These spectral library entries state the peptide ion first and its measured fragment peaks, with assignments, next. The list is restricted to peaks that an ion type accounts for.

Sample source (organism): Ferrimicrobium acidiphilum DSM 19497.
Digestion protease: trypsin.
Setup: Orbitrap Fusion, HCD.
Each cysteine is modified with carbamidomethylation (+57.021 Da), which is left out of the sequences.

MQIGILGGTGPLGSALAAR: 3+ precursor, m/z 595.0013
m/z 645.371 I 100.00 y(7)
m/z 855.506 I 46.92 y(9)
m/z 428.258 I 34.77 y(9)++
m/z 260.106 I 29.15 b(2)
m/z 758.452 I 27.27 y(8)
m/z 588.346 I 25.83 y(6)
m/z 543.296 I 20.98 b(5)
m/z 910.482 I 19.59 b(10)-H2O
m/z 928.494 I 17.76 b(10)
m/z 912.520 I 16.21 y(10)
m/z 430.274 I 14.12 y(4)
m/z 656.386 I 13.76 b(6)
m/z 501.318 I 12.43 y(5)
m/z 317.196 I 12.04 y(3)
m/z 526.802 I 10.17 y(12)-H2O++
m/z 284.199 I 10.08 internal IGI
m/z 183.149 I 9.81 internal PL-CO
m/z 753.936 I 9.58 y(17)-NH3++
m/z 268.164 I 7.44 internal GPL
m/z 211.145 I 7.06 internal PL
m/z 447.758 I 6.71 y(10)-H2O++
m/z 175.120 I 6.49 y(1)
Est. probability: 0.99

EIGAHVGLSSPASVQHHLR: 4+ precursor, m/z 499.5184
m/z 522.790 I 100.00 y(9)++
m/z 348.862 I 59.96 y(9)+++
m/z 646.334 I 55.27 b(7)-H2O
m/z 609.826 I 31.20 y(11)++
m/z 474.263 I 30.22 y(8)++
m/z 759.416 I 26.78 b(8)-H2O
m/z 438.746 I 24.27 y(7)++
m/z 215.139 I 24.07 a(2)
m/z 876.489 I 20.53 y(7)
m/z 425.263 I 18.77 y(3)
m/z 566.300 I 17.83 y(10)++
m/z 694.874 I 16.08 y(13)++
m/z 562.320 I 13.76 y(4)
m/z 542.304 I 13.64 y(15)+++
m/z 589.303 I 13.56 b(6)-H2O
m/z 690.373 I 13.24 y(5)
m/z 789.442 I 12.54 y(6)
Est. probability: 0.99